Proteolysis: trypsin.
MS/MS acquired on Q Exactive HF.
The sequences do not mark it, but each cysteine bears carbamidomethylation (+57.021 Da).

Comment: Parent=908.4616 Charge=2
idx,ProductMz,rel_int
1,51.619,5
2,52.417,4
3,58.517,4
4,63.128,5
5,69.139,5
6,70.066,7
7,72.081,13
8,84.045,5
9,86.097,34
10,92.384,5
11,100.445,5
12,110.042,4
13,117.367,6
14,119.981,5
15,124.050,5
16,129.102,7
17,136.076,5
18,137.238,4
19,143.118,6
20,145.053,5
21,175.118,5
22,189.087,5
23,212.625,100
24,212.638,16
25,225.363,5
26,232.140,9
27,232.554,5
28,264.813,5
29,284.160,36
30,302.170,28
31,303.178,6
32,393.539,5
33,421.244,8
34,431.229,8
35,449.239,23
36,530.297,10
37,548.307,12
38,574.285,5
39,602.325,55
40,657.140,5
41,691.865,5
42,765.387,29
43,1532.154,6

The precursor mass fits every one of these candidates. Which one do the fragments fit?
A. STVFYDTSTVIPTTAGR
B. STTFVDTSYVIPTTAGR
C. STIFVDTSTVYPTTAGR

Select C (STIFVDTSTVYPTTAGR).

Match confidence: near certain
Peaks accounted for: 175.118 y1; 232.140 y2; 303.178 y3; 602.325 y6; 765.387 y7; 189.087 b2; 302.170 b3; 449.239 b4; 548.307 b5; 284.160 b3-H2O; 431.229 b4-H2O; 530.297 b5-H2O; 421.244 a4; 70.066 immonium P; 72.081 immonium V; 86.097 immonium L/I; 136.076 immonium Y